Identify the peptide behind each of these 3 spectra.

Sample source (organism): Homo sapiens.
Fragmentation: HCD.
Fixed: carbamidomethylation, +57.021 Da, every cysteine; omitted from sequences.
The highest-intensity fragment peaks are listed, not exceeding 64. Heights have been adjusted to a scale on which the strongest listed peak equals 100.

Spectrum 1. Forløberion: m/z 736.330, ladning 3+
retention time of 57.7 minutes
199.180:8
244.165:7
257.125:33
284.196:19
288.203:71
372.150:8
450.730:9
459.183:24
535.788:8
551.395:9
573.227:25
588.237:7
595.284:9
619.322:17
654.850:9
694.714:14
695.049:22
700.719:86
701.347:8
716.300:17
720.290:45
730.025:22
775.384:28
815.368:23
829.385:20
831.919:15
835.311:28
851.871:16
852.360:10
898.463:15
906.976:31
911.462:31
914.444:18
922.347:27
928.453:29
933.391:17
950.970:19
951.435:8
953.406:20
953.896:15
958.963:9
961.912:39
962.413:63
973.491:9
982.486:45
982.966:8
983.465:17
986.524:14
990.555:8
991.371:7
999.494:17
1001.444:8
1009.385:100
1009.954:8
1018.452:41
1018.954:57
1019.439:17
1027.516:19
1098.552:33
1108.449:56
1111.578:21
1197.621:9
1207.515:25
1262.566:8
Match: GILGYTEHQVVSSDFNSDTH selected as M+1 (confidence 90%)
Modified residues: none
Intensity explained: 48%
Stretches of unproven order: G1-I2, T6-Q9, T19-H20
Fragment ions: y9 = 1009.385 | y17++ iso1 = 962.413 | y18++ iso1 = 1018.954 | y10 = 1108.449 | y6 = 720.290 | y18++ = 1018.452 | y17++ = 961.912 | y2 = 257.125 | b10 = 1098.552 | y7 = 835.311 | y8 = 922.347 | y5 = 573.227 | y11 = 1207.515 | y4 = 459.183 | y17-NH3++ = 953.406 | b3 = 284.196 | y16++ = 933.391 | b9 = 999.494 | y15++ = 851.871 | b11 = 1197.621 | y18-NH3++ = 1009.954 | y3 = 372.150 | y9-H2O = 991.371

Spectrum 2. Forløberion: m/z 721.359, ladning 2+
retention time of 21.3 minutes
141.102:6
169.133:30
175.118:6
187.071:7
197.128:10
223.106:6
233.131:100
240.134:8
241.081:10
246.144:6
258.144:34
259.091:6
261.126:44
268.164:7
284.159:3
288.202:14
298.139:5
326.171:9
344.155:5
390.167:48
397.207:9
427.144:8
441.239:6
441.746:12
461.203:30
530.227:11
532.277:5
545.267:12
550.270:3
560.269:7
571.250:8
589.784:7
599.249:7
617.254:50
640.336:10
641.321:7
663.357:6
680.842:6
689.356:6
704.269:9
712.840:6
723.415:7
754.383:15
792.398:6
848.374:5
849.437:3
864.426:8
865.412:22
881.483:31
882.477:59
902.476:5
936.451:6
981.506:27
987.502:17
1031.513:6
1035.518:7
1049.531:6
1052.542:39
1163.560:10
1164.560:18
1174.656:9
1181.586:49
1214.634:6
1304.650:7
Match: M(ox)IEAVQNHIGSLN (confidence 99%)
Modified residues: oxidation on M1
Intensity explained: 56%
Stretches of unproven order: M1-I2, H8-S11, L12-N13
Fragment ions: a2 = 233.131 | y11 = 1181.586 | b3 = 390.167 | b2 = 261.126 | y10 = 1052.542 | int(IGS) = 258.144 | b4 = 461.203 | y9 = 981.506 | y8-NH3 = 865.412 | y11-NH3 = 1164.560 | y7 = 754.383 | y6 = 640.336 | b2-CH4SO = 197.128 | y11-H2O = 1163.560 | b3-CH4SO = 326.171 | b4-CH4SO = 397.207 | y8-H2O = 864.426 | int(IGS-H2O) = 240.134 | y10-NH3 = 1035.518 | b11-H2O++ = 589.784 | b5 = 560.269 | p-CH4SO++ = 689.356 | y2 = 246.144 | p-NH3++ = 712.840 | a5 = 532.277

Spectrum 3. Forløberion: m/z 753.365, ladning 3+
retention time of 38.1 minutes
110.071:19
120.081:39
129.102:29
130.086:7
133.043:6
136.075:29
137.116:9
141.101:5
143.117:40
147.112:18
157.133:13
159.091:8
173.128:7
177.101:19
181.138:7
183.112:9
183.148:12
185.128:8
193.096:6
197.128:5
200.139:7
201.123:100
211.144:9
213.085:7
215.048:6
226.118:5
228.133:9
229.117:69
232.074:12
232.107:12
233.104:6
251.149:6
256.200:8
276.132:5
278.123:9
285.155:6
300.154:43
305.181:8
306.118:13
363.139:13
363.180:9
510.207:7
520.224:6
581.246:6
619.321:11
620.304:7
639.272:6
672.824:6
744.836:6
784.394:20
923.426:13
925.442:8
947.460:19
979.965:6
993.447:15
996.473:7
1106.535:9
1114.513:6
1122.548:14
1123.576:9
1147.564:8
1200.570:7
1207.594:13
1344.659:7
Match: DLALSEGDIHTLGCGVAQ(deam)CLK (confidence 90%)
Modified residues: deamidation on Q18
Intensity explained: 42%
Stretches of unproven order: D1-L2, S5-I9, G13-V16, A17-L20
Fragment ions: a2 = 201.123 | b2 = 229.117 | b3 = 300.154 | y1-H2O = 129.102 | imm. H = 110.071 | y1 = 147.112 | y9 = 993.447 | y17++ = 923.426 | y11 = 1207.594 | y10 = 1106.535 | int(GVA) = 228.133 | y1-NH3 = 130.086 | y5 = 620.304 | imm. C(cam) = 133.043 | y18++ = 979.965 | y12++ = 672.824